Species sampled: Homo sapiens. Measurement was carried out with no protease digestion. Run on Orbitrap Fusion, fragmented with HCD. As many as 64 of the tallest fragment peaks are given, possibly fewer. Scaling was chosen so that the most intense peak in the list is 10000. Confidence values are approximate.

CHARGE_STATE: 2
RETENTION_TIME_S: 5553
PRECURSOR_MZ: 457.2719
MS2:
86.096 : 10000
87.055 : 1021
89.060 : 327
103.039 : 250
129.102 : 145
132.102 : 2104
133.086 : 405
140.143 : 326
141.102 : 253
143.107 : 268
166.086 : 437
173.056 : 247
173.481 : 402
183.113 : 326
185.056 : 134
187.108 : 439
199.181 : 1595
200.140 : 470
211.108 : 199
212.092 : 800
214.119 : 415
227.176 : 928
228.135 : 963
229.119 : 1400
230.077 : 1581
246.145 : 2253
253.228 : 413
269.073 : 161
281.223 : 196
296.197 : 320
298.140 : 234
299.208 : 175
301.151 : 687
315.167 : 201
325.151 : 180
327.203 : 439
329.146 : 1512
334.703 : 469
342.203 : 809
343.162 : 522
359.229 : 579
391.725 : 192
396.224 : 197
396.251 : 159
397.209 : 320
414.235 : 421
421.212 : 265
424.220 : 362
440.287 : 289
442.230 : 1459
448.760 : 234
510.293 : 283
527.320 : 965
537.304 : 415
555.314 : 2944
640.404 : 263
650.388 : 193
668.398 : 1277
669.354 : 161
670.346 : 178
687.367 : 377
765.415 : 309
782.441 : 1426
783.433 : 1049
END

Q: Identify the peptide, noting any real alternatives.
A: LLDGGVINL
Estimated probability: 98%

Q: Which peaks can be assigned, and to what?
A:
86.10 → imm L/I
87.06 → imm N
132.10 → y1
173.06 → DG internal
199.18 → a2
214.12 → GGV internal
227.18 → b2
228.14 → y2-H2O
229.12 → y2-NH3
230.08 → DGG internal
246.15 → y2
327.20 → VIN internal
329.15 → DGGV internal
342.20 → b3
343.16 → LDGG internal
359.23 → y3
440.29 → y4-H2O
448.76 → precursor-NH3(2+)
527.32 → a6
537.30 → b6-H2O
555.31 → b6
640.40 → a7
650.39 → b7-H2O
668.40 → b7
669.35 → y7-H2O
670.35 → y7-NH3
687.37 → y7
765.42 → b8-NH3
782.44 → b8
783.43 → y8-NH3

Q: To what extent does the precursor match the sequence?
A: Computed m/z 457.2713, giving +1.3 ppm error.

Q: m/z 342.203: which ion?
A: m/z 342.203 = b3; the first 3 residues (LLD), charge 1+.

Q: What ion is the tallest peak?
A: The peak at m/z 86.096 is the ion imm L/I, which here means the immonium ion of leucine or isoleucine.

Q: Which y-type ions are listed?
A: y1, y2, y3 and y7.